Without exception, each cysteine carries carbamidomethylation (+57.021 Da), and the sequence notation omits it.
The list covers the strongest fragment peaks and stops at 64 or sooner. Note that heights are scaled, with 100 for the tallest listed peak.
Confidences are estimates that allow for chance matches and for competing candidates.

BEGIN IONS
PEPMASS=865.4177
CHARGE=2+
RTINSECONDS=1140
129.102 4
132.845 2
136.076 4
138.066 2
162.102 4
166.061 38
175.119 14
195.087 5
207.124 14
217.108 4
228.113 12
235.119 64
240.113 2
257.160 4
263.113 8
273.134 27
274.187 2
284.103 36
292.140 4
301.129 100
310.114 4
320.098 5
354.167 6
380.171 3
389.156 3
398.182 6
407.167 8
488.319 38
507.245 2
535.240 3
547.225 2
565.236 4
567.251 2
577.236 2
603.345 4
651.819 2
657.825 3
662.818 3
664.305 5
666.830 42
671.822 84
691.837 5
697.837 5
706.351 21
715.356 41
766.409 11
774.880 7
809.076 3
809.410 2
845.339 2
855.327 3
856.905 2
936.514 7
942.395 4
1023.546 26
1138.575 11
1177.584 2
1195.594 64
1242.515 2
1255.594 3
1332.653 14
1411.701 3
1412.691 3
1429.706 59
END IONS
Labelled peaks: 136.076 imm. Y; 175.119 y1; 195.087 internal HG; 207.124 internal HP-CO; 235.119 internal HP; 257.160 y2-NH3; 273.134 a2; 274.187 y2; 292.140 internal PHG; 301.129 b2; 310.114 internal HGD; 380.171 b3-H2O; 398.182 b3; 407.167 internal PHGD; 488.319 y4; 507.245 a4; 535.240 b4; 565.236 internal PHGDSA; 603.345 y5; 657.825 y12-H2O 2+; 666.830 y12 2+; 706.351 y13-H2O 2+; 715.356 y13 2+; 766.409 y6; 774.880 y14-H2O 2+; 856.905 p-NH3 2+; 936.514 y8; 1023.546 y9; 1138.575 y10; 1177.584 y11-H2O; 1195.594 y11; 1242.515 b11; 1332.653 y12; 1411.701 y13-H2O; 1412.691 y13-NH3; 1429.706 y13
Proposed sequence: YHPHGDSAVYDTIVR
Probability correct: 99%
Alternatives: none
Calculated mass: 1728.8220 Da | Precursor mass error: -0.7 ppm | Matched intensity: 71% | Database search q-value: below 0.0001 | Protein: DNA gyrase subunit A (gyrA, B6EN41) | Residues: 83-97 | Neutral mass: 1728.821 Da | Residues the ladder does not order: Y1-H2, A8-V9, T12-I13

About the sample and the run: The sample analysed here came from Aliivibrio salmonicida LFI1238. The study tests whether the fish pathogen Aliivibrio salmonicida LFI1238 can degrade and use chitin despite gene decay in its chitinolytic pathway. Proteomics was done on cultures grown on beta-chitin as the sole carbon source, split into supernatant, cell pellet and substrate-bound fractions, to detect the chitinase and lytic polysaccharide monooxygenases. The sample: strain: LFI1238; medium: minimal medium with 1% beta-chitin as sole carbon source; time: mid-exponential phase. The protease used was trypsin. Spectra from Q Exactive, fragmentation method HCD.